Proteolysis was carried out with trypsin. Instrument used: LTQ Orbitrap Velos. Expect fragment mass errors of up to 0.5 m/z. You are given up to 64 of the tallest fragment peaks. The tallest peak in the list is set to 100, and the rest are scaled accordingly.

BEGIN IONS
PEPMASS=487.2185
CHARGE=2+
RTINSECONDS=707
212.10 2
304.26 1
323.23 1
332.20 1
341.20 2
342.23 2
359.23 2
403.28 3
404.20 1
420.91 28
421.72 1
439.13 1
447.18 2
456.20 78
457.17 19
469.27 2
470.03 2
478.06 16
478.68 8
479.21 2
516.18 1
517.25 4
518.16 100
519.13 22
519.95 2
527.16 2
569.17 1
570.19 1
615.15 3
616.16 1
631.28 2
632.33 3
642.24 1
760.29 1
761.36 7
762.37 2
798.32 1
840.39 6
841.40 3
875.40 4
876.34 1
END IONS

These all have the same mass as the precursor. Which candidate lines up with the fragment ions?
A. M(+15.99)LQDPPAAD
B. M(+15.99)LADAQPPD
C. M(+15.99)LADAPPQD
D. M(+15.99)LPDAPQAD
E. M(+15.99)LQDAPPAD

It is C, M(+15.99)LADAPPQD. Matched b and y ions by option: 2 for A, 7 for B, 9 for C, 2 for D and 2 for E.

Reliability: 99%
Interpreted peaks: 359.23 -> y3, 447.18 -> b4, 456.20 -> y4, 457.17 -> y4 isotope, 478.06 -> parent-18^2, 518.16 -> b5, 519.13 -> b5 isotope, 527.16 -> y5, 615.15 -> b6, 616.16 -> b6 isotope, 840.39 -> b8, 841.40 -> b8 isotope